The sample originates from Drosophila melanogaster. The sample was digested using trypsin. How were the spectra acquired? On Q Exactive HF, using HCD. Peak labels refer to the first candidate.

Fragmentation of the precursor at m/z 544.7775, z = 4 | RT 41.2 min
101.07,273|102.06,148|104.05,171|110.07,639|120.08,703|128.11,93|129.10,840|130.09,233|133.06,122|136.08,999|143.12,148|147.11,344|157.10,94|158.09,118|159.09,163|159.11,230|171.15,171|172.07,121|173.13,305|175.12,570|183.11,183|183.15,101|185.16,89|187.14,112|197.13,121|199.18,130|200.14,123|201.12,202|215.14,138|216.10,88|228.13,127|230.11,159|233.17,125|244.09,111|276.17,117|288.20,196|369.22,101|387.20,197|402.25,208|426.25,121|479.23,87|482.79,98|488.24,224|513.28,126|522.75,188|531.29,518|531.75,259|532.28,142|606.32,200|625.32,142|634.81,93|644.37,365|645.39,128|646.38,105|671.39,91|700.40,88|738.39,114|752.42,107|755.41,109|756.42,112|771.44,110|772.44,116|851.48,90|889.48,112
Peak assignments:
| m/z | ion |
|---|---|
| 110.07 | imm(H) |
| 175.12 | y1 |
| 531.29 | y4 |
| 644.37 | y5 |
| 101.07 | imm(Q) |
| 531.75 | b9^2+ |
| 488.24 | b8^2+ |
| 402.25 | y3 |
| 288.20 | y2 |
| 522.75 | b9-H2O^2+ |
| 102.06 | imm(E) |
| 513.28 | y4-H2O |
| 158.09 | y1-NH3 |
| 772.44 | y6 |
| 755.41 | y6-NH3 |
| 479.23 | b8-H2O^2+ |
Putative peptide: HKHSQELN(deam)SINDQLENLR 70%; else HKHSQ(deam)ELNSINDQLENLR 10%; else something else 20%
Neutral mass: 2175.081 Da